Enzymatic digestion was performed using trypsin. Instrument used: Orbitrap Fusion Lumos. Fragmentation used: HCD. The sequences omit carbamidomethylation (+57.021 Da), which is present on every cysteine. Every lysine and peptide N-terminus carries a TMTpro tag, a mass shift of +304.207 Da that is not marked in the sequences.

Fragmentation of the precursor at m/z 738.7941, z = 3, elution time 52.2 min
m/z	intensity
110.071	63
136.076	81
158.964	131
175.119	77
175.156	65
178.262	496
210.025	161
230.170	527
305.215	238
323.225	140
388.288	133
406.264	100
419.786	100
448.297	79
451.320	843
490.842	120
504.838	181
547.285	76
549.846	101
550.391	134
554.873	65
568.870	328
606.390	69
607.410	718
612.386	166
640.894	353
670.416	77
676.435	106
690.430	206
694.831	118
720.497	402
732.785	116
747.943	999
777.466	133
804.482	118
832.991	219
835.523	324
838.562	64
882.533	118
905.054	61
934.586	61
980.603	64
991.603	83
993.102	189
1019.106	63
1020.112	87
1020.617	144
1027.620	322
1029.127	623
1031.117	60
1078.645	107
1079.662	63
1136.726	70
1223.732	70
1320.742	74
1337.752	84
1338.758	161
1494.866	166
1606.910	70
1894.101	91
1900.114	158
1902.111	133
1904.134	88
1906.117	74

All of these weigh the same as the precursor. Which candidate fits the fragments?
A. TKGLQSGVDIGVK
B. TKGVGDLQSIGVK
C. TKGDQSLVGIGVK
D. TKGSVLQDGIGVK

Result: A, TKGLQSGVDIGVK.

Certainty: 99%
Fragment annotation: 451.320 is y1, 550.391 is y2, 607.410 is y3, 720.497 is y4, 835.523 is y5, 934.586 is y6, 991.603 is y7, 1078.645 is y8, 905.054 is y12++, 406.264 is b1, 838.562 is b2, 419.786 is b2++, 448.297 is b3++, 504.838 is b4++, 1136.726 is b5, 568.870 is b5++, 612.386 is b6++, 640.894 is b7++, 690.430 is b8++, 1494.866 is b9, 747.943 is b9++, 804.482 is b10++, 832.991 is b11++, 882.533 is b12++, 732.785 is p-H2O+++, 305.215 is intact tag